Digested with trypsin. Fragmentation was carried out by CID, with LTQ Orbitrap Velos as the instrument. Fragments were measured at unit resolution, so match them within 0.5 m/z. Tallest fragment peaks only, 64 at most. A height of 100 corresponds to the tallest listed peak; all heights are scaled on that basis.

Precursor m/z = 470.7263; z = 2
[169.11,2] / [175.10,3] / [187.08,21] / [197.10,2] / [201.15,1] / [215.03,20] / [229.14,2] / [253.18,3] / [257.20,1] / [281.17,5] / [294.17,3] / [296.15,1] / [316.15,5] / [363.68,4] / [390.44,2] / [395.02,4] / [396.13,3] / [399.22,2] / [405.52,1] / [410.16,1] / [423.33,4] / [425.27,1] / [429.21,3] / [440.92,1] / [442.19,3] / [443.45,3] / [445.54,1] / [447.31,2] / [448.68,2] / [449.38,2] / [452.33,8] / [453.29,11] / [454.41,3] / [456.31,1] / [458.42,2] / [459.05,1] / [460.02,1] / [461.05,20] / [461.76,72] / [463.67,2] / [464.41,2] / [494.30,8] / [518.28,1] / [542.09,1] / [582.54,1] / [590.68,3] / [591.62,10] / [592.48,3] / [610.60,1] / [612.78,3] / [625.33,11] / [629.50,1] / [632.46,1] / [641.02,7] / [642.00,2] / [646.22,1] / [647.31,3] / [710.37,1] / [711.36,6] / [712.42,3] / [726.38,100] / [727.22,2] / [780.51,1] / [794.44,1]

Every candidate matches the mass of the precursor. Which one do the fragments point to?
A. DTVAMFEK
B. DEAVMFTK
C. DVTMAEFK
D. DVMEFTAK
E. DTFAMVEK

Result: C, DVTMAEFK.

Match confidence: almost certain
Fragment annotation:
- 726.38: y6
- 461.76: parent-H2O²⁺
- 187.08: a2
- 215.03: b2
- 625.33: y5
- 494.30: y4
- 316.15: b3
- 423.33: y3
- 363.68: y6²⁺
- 647.31: b6
- 294.17: y2
- 429.21: b4-H2O
- 727.22: y6+i